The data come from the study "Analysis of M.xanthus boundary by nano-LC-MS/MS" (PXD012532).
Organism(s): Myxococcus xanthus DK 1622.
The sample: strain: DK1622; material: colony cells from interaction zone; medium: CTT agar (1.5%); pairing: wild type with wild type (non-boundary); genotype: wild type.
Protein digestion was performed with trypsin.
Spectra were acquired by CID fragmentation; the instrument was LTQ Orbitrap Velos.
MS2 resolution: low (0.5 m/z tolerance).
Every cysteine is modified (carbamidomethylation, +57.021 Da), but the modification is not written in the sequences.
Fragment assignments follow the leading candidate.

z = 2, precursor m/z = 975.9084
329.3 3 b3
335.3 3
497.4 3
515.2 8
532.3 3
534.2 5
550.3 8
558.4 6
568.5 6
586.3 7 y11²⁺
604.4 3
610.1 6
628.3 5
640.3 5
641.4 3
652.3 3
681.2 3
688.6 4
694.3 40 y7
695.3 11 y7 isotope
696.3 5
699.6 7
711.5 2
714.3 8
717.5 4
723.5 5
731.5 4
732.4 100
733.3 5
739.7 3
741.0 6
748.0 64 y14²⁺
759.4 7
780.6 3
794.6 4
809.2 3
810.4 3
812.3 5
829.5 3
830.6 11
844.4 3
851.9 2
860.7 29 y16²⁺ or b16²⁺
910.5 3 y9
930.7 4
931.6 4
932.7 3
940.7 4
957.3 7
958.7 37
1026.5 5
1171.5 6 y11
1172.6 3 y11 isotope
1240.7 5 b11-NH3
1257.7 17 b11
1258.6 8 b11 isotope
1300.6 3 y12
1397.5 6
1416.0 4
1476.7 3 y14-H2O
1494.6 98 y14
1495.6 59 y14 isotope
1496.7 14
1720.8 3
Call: CAPKPPECTTDSACGSGR
Probability correct: 0.99
Alternative assignments: nothing close
PTMs: only the fixed ones; Formula: C75H123N25O30S3; Theoretical neutral mass: 1949.8030 Da; Bond coverage: 6 of 17; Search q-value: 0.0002; Protein match: OmpA family protein (MXAN_5152, Q1D218); Residues: 65-82; Species: Myxococcus xanthus; Observed mass: 1949.802 Da; Residues whose order the peaks leave open: C1-P3, C8-T9, T10-D11, S12-R18